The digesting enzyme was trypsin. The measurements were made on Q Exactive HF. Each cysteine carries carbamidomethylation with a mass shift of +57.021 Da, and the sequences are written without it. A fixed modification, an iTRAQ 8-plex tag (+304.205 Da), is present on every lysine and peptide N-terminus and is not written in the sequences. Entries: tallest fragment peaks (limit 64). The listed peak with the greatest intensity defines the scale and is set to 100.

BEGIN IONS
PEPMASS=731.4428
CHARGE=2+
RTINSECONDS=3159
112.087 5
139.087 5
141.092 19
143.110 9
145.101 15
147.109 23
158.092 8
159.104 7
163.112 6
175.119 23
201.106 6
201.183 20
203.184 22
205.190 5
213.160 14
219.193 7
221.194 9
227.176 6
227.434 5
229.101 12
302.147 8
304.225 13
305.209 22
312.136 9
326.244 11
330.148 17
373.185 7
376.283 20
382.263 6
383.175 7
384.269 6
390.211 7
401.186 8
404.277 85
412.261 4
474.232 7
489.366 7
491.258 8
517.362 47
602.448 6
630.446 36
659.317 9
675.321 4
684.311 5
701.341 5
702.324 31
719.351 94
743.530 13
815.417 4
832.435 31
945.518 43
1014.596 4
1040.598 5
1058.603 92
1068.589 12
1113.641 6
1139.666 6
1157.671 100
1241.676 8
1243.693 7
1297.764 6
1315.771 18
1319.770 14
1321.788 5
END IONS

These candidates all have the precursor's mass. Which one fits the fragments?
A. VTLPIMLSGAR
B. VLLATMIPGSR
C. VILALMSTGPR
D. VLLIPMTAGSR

D

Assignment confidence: 99%
What each peak is:
  112.087 imm R-NH3
  158.092 y1-NH3
  175.119 y1
  201.106 int(PM-CO)
  227.176 int(LL)
  229.101 int(PM)
  302.147 y3-NH3
  312.136 int(PMT-H2O)
  330.148 int(PMT)
  373.185 y4-NH3
  376.283 a1
  390.211 y4
  401.186 int(PMTA)
  404.277 b1
  474.232 y5-NH3
  489.366 a2
  491.258 y5
  517.362 b2
  602.448 a3
  630.446 b3
  701.341 y7-H2O
  702.324 y7-NH3
  719.351 y7
  743.530 b4
  815.417 y8-NH3
  832.435 y8
  945.518 y9
  1040.598 y10-H2O
  1058.603 y10